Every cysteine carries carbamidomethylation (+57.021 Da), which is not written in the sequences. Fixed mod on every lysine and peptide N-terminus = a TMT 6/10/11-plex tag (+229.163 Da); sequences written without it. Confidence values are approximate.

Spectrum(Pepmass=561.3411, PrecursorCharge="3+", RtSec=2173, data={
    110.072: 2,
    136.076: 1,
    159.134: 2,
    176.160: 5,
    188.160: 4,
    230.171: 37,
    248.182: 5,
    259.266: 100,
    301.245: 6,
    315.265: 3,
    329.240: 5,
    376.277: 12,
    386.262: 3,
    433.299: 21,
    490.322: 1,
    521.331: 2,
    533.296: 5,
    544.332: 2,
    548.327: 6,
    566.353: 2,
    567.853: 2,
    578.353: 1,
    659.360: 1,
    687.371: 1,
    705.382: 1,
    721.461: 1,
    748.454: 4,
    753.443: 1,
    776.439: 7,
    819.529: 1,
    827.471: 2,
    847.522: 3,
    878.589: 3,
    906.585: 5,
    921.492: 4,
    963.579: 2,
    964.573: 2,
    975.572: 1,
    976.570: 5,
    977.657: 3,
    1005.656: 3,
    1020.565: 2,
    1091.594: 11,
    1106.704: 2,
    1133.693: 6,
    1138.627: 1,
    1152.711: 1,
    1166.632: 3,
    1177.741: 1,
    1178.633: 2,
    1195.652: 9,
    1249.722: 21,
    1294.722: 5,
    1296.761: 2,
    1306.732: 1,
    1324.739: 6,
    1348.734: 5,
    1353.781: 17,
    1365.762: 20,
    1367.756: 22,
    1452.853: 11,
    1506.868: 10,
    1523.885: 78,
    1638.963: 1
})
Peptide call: VGYKVEDGK, probability 99%
Mods: only the fixed ones
Elemental formula: C68[13C]12H131N14[15N]3O21
Precursor error: -0.3 ppm
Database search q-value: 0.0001
Source protein: Large ribosomal subunit protein uL24 (rplX, P0CI78)
Taxon: Bacillus subtilis
Neutral mass: 1681.001 Da
Peak annotations: 230.171 [tag ion], 1249.722 [b7], 433.299 [y2], 1353.781 [y8], 376.277 [y1], 776.439 [y5], 301.245 [a1], 548.327 [y3], 1133.693 [y6], 329.240 [b1], 906.585 [b4], 386.262 [b2], 977.657 [a5], 878.589 [a4], 1005.656 [b5], 521.331 [a3], 1296.761 [y7], 567.853 [b6^2], 578.353 [GYK internal], 136.076 [Y immonium], 659.360 [y4-H2O]

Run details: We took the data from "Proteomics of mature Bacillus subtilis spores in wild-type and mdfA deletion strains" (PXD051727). Origin (species): Bacillus subtilis PY79. Recorded for this sample: strain: PY79; material: mature spores; extract: high pH reversed-phase peptide fraction; fraction: 4. For digestion, trypsin was used. Acquisition instrument: Orbitrap Fusion.